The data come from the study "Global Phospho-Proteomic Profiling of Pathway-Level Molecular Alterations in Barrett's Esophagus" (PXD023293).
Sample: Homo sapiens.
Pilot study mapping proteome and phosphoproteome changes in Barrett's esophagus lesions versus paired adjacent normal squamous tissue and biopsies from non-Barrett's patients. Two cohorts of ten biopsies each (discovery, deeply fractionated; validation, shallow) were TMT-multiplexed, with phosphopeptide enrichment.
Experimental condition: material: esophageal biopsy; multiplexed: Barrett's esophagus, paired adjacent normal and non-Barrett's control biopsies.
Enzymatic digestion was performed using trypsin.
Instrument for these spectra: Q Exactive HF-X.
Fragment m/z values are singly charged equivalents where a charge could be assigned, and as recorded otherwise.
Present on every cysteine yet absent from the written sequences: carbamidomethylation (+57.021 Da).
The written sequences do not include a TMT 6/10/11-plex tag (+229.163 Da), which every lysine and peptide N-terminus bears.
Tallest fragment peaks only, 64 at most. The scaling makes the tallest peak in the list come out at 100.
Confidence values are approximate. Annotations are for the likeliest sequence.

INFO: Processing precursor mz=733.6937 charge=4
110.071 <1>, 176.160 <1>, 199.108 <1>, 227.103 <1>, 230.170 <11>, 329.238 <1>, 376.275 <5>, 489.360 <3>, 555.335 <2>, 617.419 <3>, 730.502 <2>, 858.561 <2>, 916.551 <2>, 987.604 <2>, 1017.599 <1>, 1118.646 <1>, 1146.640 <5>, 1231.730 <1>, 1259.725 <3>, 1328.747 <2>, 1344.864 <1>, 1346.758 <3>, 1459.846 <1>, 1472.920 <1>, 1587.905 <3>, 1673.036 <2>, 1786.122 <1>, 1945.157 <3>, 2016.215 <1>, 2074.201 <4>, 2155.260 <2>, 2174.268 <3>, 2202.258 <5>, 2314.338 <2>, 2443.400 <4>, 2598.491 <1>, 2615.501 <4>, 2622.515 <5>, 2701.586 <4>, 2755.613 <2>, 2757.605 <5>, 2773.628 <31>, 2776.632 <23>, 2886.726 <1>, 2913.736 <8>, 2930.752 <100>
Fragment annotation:
376.275  y1
489.360  y2
617.419  y3
730.502  y4
858.561  y5
987.604  y6
1344.864  y7
1472.920  y8
1673.036  y10
1786.122  y11
2016.215  y13
916.551  b4
1017.599  b5
1146.640  b6
1259.725  b7
1346.758  b8
1459.846  b9
1587.905  b10
1945.157  b11
2074.201  b12
2202.258  b13
2443.400  b15
1328.747  b8-H2O
1118.646  a6
1231.730  a7
2174.268  a13
230.170  whole tag
Proposed sequence: AEKETELSLQKEQLQLK
P(correct): 99%
PTMs: only the fixed ones
Formula: C119[13C]16H231N27[15N]4O39
Bond coverage: 13 of 16
Protein match: Tripartite motif-containing protein 29 (TRIM29, Q14134)
Residues: 265-281
Neutral mass: 2930.746 Da